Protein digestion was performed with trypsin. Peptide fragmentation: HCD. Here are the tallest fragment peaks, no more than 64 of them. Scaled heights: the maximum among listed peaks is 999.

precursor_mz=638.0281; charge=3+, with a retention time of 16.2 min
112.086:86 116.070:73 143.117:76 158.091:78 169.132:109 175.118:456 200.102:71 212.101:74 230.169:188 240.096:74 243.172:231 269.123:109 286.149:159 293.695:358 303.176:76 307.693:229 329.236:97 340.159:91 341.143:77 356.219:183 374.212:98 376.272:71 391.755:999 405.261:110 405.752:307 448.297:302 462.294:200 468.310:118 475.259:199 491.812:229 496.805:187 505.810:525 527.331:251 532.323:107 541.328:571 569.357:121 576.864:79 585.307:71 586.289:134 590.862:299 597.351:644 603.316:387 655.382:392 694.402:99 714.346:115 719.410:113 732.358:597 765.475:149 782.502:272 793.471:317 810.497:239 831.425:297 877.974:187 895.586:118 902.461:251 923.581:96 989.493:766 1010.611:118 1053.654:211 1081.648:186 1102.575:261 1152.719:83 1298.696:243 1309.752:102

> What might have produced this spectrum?
(+229.16)-VREPVISAVEQTAQR
Confidence: high, 99%

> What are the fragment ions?
Imm-R-NH3	112.086
y1-NH3	158.091
y1	175.118
int. AQ	200.102
cleaved tag	230.169
b2^2	243.172
y2-NH3	286.149
y2	303.176
b3^2	307.693
b1	329.236
b4^2	356.219
y3	374.212
b5^2	405.752
b6^2	462.294
b2-NH3	468.310
y4	475.259
b7-H2O^2	496.805
b7^2	505.810
b8-H2O^2	532.323
b8^2	541.328
y5-H2O	585.307
y5-NH3	586.289
b9^2	590.862
b3-NH3	597.351
y5	603.316
b10^2	655.382
b4-NH3	694.402
y6-H2O	714.346
b11^2	719.410
y6	732.358
a5	782.502
b5-NH3	793.471
b5	810.497
y7	831.425
a6	895.586
y8	902.461
b6	923.581
y9	989.493
b7	1010.611
a8	1053.654
b8	1081.648
y10	1102.575
y12	1298.696
b10	1309.752

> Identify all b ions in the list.
b1, b2, b3, b4, b5, b6, b7, b8, b9, b10 and b11.

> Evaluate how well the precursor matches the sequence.
The mass error is -6.1 ppm, as the calculated m/z is 638.0320.